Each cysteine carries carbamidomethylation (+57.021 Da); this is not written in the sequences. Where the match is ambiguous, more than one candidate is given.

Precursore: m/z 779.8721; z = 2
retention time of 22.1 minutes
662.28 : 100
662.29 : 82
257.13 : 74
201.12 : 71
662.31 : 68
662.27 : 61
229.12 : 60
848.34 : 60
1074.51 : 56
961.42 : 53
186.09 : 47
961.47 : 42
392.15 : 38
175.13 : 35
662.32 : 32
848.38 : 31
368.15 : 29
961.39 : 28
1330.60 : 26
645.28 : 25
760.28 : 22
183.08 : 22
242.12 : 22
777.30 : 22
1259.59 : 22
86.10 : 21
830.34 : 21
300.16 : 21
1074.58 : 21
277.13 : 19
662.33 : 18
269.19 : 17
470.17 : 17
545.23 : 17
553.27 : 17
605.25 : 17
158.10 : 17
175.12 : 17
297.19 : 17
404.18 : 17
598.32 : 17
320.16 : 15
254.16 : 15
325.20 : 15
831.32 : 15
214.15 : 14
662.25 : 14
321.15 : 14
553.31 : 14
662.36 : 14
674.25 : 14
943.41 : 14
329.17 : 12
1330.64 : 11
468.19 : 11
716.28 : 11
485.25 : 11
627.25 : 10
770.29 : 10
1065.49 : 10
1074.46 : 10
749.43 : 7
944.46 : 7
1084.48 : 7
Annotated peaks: 158.10 [y1-NH3+], 175.12 [y1+], 201.12 [a2+], 229.12 [b2+], 242.12 [int GPS], 257.13 [int AGQ], 300.16 [b3+], 468.19 [b5-NH3+], 485.25 [b5+], 598.32 [b6+], 605.25 [y5+], 645.28 [y6-NH3+], 662.29 [y6+], 760.28 [y7-NH3+], 777.30 [y7+], 830.34 [y8-H2O+], 831.32 [y8-NH3+], 848.34 [y8+], 943.41 [y9-H2O+], 961.42 [y9+], 1074.51 [y10+], 1259.59 [y12+], 1330.64 [y13+]
Top hit: VEAGQIIADGPSMDR
Probability correct: 0.99
Modifications: none; Molecular formula: C64H107N19O24S; Monoisotopic mass: 1557.7457 Da; Bond coverage: 9 of 14; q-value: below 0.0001; Organism: Helicobacter pylori; Observed mass: 1557.730 Da

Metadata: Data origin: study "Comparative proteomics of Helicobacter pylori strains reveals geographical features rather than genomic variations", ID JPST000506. Conditions of this sample: organism: Helicobacter pylori. The protein sample was treated with trypsin for digestion.